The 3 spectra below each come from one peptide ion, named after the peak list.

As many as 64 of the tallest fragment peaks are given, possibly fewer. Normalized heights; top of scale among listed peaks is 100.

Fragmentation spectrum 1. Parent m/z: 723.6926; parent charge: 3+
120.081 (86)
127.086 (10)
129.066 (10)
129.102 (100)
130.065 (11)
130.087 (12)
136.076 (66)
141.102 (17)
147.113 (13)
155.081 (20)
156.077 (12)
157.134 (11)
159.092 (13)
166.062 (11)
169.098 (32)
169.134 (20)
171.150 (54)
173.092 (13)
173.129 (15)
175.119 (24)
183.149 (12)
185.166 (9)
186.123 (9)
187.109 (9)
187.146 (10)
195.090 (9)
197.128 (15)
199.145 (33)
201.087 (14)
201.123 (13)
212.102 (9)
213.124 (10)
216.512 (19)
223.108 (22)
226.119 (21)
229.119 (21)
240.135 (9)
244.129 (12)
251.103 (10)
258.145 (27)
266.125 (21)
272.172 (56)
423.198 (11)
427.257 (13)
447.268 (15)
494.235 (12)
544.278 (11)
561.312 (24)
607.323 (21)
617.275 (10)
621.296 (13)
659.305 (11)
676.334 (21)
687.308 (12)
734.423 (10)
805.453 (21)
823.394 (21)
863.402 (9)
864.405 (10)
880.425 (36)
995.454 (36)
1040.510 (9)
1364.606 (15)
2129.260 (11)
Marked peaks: y1 +K 147.113; y4 +SGR 447.268; y5 +N 561.312; y6 +D 676.334; y7 +F 823.394; y8 +G 880.425; y9 +N[Deamidated] 995.454; y13 1364.606; b2 +VV 199.145; b4 +ID 427.257; b7 +LHG 734.423; b8 +A 805.453; y1-H2O 129.102; y1-NH3 130.087; y5-NH3 544.278; y6-NH3 659.305; y8-NH3 863.402; a2 171.150; internal-GAP 226.119; internal-HGA 266.125; internal-DLHG 423.198; immonium F 120.081; y8-NH3 13C 864.405
Interpretation: VVIDLHGAPGSQN[Deamidated]GFDNSGRK (0.99)
Molecular formula: C92H145N29O32; Precursor mass error: -2.3 ppm; Matched intensity: 47%

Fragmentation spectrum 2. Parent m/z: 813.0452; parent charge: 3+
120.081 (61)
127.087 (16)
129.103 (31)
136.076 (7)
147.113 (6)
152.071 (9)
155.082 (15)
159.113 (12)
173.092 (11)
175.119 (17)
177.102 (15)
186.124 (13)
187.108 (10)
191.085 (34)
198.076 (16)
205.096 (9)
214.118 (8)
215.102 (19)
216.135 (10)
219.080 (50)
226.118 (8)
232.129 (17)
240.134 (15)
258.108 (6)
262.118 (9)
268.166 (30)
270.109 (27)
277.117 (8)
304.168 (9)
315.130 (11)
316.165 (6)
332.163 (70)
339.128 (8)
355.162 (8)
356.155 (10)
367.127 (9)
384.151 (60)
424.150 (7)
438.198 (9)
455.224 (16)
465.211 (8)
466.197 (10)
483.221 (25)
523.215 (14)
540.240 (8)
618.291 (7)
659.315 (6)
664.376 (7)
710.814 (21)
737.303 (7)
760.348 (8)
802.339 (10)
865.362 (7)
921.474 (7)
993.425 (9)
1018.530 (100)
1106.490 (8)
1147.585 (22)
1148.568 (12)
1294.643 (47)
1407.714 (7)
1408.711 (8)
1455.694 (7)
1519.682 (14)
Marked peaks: y2 +NV 232.129; b2 +SV 187.108; b6 737.303; b7 +Q 865.362; b8 +Q 993.425; b9 +L 1106.490; b12^2 +QEG 710.814; b13 +V 1519.682; b13^2 760.348; y2-H2O 214.118; y2-NH3 215.102; b13-CH4SO 1455.694; a2 159.113; immonium F 120.081
Interpretation: SVEM[Oxidation]HHQQLQEGVPGDNVGFNV (0.90)
Molecular formula: C103H157N31O36S; Precursor mass error: +0.4 ppm; Matched intensity: 19%; Cleavage: one end was not made by the enzyme

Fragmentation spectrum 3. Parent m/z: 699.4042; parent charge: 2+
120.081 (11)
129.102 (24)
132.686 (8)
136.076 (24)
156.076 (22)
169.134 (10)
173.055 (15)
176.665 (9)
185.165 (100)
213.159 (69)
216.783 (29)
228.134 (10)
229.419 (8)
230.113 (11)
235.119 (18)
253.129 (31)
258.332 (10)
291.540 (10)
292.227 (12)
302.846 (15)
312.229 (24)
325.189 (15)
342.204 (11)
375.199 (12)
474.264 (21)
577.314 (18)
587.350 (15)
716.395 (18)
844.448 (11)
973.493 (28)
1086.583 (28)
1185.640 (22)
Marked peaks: y3 +RAE 375.199; y4 +V 474.264; y5 +L 587.350; y6 +E 716.395; y7 +Q 844.448; y8 +E 973.493; y9 +L 1086.583; y10 +V 1185.640; b2 +IV 213.159; b3 +V 312.229; a2 185.165; internal-VLE 342.204
Interpretation: IVVLEQELVRAE (0.99)
Molecular formula: C62H108N16O20; Precursor mass error: +0.9 ppm; Matched intensity: 54%; Cleavage: one end was not made by the enzyme

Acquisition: The digest was prepared with trypsin. Acquisition was done on Q Exactive HF.